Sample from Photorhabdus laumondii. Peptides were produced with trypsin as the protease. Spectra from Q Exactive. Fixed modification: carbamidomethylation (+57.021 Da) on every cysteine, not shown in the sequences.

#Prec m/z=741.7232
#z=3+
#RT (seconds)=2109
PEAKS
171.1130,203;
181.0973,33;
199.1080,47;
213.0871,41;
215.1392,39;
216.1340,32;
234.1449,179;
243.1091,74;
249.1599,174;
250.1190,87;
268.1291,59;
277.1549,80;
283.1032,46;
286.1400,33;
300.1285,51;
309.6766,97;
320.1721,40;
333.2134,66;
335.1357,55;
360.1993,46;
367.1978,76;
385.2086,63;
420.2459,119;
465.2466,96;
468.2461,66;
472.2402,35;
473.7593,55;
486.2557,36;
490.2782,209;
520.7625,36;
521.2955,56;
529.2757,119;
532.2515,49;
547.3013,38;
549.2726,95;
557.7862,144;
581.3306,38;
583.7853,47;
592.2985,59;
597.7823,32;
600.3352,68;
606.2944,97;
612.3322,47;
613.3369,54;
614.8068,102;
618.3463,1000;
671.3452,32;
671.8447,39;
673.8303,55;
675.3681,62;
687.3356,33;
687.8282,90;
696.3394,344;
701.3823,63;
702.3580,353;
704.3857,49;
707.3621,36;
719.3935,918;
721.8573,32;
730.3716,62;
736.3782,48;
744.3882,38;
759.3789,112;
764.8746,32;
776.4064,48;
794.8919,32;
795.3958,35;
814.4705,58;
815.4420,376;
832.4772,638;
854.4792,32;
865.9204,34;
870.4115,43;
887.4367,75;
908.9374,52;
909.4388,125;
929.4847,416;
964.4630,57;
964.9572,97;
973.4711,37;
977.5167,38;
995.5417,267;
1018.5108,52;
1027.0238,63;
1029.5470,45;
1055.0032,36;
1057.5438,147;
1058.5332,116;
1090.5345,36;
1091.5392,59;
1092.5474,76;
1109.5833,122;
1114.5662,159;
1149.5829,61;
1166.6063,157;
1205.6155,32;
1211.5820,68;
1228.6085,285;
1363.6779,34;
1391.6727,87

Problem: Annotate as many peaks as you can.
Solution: 234.14 y(2) | 333.21 y(3) | 420.25 y(4) | 521.30 y(5) | 618.35 y(6) | 309.68 y(6)²⁺ | 719.39 y(7) | 360.20 y(7)²⁺ | 832.48 y(8) | 995.54 y(9) | 1109.58 y(10) | 1166.61 y(11) | 1027.02 y(18)²⁺ | 171.11 b(2) | 490.28 b(4) | 702.36 b(6) | 815.44 b(7) | 929.48 b(8) | 465.25 b(8)²⁺ | 1057.54 b(9) | 529.28 b(9)²⁺ | 1114.57 b(10) | 557.79 b(10)²⁺ | 1228.61 b(11) | 614.81 b(11)²⁺ | 1391.67 b(12) | 696.34 b(12)²⁺ | 216.13 y(2)-H2O | 600.34 y(6)-H2O | 701.38 y(7)-H2O | 814.47 y(8)-H2O | 1149.58 y(11)-NH3 | 1018.51 y(18)-NH3²⁺ | 520.76 b(9)-NH3²⁺ | 549.27 b(10)-NH3²⁺ | 1211.58 b(11)-NH3 | 606.29 b(11)-NH3²⁺ | 687.34 b(12)-H2O²⁺ | 687.83 b(12)-NH3²⁺ | 794.89 b(14)-NH3²⁺ | 1029.55 a(9) | 1363.68 a(12) | 181.10 internal-TP-H2O | 199.11 internal-TP | 213.09 internal-PD | 215.14 internal-LT | 243.11 internal-NQ | 249.16 internal-YL-CO | 268.13 internal-PTS-H2O | 277.15 internal-YL | 286.14 internal-PTS | 300.13 internal-NQG | 320.17 internal-YR | 335.14 internal-GNY | 385.21 internal-PTSV | 472.24 internal-PTSVS | 532.25 internal-YRPD | 795.40 b(14)-NH3²⁺ M+1 | 1058.53 b(9) M+1

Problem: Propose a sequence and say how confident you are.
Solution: AVYRPDINQGNYLTPTSVSK (probable)

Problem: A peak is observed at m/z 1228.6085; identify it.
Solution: Peak m/z 1228.6085 -> b(11): the first 11 residues (AVYRPDINQGN), charge 1+.

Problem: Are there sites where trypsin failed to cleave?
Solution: No.

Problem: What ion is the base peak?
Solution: The ion observed at m/z 618.3463 is y(6). It represents the last 6 residues (PTSVSK), charge 1+.

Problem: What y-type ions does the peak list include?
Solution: y2, y3, y4, y5, y6, y7, y8, y9, y10, y11 and y18.